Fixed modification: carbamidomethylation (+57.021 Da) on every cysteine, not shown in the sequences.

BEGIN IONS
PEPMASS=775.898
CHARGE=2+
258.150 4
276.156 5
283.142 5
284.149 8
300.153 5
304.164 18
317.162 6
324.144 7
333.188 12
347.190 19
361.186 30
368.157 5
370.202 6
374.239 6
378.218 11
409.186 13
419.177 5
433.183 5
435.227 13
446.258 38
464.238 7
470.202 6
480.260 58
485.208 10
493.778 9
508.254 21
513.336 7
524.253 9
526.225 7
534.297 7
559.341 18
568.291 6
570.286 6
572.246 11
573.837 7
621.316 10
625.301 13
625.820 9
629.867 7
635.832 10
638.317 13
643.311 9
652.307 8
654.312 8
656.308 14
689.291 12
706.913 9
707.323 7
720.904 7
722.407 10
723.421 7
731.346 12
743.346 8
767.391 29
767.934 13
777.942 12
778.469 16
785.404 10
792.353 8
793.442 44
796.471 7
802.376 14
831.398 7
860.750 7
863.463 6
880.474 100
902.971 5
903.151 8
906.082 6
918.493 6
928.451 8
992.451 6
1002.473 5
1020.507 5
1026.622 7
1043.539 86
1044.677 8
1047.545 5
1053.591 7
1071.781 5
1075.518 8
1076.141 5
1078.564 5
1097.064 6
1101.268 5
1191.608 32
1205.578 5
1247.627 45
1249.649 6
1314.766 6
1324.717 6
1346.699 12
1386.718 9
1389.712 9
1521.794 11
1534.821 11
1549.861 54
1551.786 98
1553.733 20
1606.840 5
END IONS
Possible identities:
#1 FGVGFYSAYLVAEK (confidence 99%)
Theoretical neutral mass: 1549.7817 Da
Specificity: one end was not made by the enzyme
Annotation: 276.156 = y2, 300.153 = VAE internal, 304.164 = b3, 347.190 = y3, 361.186 = b4, 368.157 = GFY internal, 446.258 = y4, 480.260 = a5, 508.254 = b5, 559.341 = y5, 722.407 = y6, 767.391 = p-NH3 2+, 793.442 = y7, 880.474 = y8, 992.451 = b9, 1043.539 = y9, 1247.627 = y11, 1346.699 = y12

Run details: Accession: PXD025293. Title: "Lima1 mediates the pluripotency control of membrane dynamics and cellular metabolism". The sample derives from Mus musculus. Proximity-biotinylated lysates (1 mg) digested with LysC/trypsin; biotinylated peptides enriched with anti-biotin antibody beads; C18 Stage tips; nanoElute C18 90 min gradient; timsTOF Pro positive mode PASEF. The sample: treatment: proximity-dependent biotinylation of Lima1 interactors; extract: anti-biotin antibody enrichment of biotinylated peptides. Enzyme used for proteolysis: trypsin. The mass spectrometer was timsTOF Pro. Note that fragments of known charge are reported as if singly charged.